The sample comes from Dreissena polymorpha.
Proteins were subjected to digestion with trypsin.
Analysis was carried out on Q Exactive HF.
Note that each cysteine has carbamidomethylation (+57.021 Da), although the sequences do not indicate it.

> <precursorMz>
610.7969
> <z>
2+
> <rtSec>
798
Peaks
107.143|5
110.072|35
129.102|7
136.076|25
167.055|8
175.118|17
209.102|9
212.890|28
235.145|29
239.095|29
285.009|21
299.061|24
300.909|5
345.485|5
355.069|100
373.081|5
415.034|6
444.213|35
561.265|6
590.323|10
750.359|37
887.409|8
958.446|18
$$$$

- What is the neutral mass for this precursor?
  Mass (neutral) 1219.579 Da, computed as (m/z − 1.00728) × 2.

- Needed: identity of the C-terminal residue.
  R = arginine.

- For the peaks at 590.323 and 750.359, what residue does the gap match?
  It works out to 160.036, which fits cysteine (C) with carbamidomethylation (residue mass 160.031).

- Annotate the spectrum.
  y6 750.359, imm. H 110.072, y7++ 444.213, a2 235.145, imm. Y 136.076, y8 958.446, y1 175.118, y5 590.323, internal AH 209.102, y7 887.409, y9++ 561.265

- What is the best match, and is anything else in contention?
  - VYAHCTNTVR	secure, 99%

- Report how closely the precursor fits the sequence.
  Since the calculated m/z is 610.7957, the error works out to +2.0 ppm.

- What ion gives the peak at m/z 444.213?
  The peak at m/z 444.213 is assigned to y7++, which represents the last 7 residues (HCTNTVR), charge 2+.

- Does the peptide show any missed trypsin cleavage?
  Missed sites: 0.